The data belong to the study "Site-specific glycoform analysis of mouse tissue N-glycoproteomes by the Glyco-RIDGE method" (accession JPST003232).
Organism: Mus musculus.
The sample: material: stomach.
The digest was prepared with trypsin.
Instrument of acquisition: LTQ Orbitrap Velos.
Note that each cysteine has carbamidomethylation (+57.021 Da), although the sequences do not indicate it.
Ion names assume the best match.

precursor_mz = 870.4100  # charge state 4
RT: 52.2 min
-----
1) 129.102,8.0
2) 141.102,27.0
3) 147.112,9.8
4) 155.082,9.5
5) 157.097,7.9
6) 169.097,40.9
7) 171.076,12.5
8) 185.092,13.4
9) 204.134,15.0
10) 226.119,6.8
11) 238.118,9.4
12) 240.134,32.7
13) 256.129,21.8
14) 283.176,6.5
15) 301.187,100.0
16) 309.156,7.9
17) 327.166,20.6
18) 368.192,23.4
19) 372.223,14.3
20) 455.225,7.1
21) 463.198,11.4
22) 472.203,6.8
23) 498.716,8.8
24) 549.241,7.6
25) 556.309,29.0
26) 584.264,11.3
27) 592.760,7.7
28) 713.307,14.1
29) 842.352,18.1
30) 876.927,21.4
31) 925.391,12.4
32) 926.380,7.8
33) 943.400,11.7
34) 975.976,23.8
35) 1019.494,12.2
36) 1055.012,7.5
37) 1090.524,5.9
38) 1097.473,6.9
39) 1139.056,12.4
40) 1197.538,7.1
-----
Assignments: {"147.112": "y1+", "204.134": "y2+", "301.187": "y3+", "372.223": "y4+", "556.309": "y6+", "876.927": "y17++", "975.976": "y19++", "1019.494": "y20++", "1055.012": "y21++", "1090.524": "y22++", "1139.056": "y23++", "169.097": "b2+", "240.134": "b3+", "368.192": "b4+", "455.225": "b5+", "584.264": "b6+", "713.307": "b7+", "842.352": "b8+", "943.400": "b9+", "129.102": "y1-H2O+", "283.176": "y3-H2O+", "925.391": "b9-H2O+", "926.380": "b9-NH3+", "1097.473": "b11-H2O+", "141.102": "a2+", "155.082": "internal PG", "157.097": "internal SP-CO", "185.092": "internal SP", "226.119": "internal PQ", "238.118": "internal SPA-H2O", "256.129": "internal SPA", "309.156": "internal TPQ-H2O", "327.166": "internal TPQ"}
Peptide call: PAAQSEEETATSPAASPTPQSAERSPSQEPSAPGK, 99%
Elemental formula: C143H228N42O59 | Precursor mass error: -0.7 ppm | Backbone bonds with an ion: 19 of 34 | Precursor neutral mass: 3477.611 Da | Order not fixed by the main ion series: P1-A2, A10-S12, P17-T18, P19-E29, P30-S31